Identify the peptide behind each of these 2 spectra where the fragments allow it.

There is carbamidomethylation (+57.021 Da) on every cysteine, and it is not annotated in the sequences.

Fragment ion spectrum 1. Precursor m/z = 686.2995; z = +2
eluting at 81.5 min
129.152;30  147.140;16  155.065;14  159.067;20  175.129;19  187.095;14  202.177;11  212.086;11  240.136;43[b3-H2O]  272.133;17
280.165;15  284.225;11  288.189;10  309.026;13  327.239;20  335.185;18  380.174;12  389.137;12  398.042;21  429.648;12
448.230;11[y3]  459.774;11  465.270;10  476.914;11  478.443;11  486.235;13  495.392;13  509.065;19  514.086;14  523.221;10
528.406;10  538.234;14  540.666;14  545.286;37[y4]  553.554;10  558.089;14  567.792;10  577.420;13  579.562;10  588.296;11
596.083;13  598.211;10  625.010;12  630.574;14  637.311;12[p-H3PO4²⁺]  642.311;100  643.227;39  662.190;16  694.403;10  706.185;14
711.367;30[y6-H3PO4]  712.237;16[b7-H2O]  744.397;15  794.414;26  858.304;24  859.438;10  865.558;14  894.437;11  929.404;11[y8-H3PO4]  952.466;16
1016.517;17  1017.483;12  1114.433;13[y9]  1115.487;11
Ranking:
1) ASVSAM[+15.9949]S[+79.9663]PPLCR (prob. 90%)
Chemical formula: C52H91N16O21PS2
Theoretical neutral mass: 1370.5724 Da
Intensity explained: 16%
Cleavages seen: 3 of 11

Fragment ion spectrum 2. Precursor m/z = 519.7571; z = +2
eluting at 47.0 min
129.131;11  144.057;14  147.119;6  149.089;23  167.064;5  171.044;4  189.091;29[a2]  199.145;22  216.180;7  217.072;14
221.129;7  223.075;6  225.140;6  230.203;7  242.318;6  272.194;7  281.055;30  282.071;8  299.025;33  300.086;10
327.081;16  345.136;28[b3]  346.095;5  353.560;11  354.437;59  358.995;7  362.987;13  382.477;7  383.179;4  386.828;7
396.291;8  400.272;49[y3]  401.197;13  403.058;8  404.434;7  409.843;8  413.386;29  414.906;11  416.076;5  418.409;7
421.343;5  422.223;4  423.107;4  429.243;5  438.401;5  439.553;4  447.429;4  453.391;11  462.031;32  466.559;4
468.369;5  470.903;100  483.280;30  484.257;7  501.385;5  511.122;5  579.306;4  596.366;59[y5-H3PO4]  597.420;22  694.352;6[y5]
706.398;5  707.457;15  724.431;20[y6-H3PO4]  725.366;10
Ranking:
1) DTQLT[+79.9663]PRK (prob. 55%)

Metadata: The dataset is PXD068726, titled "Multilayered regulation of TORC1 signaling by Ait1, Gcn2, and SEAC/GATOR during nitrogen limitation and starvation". Species: Saccharomyces cerevisiae. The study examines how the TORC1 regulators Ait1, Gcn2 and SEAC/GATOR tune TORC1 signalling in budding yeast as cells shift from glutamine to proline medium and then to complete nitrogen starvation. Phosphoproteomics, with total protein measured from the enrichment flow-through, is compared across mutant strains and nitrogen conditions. Digested with trypsin. Analysis was carried out on Orbitrap Fusion Lumos.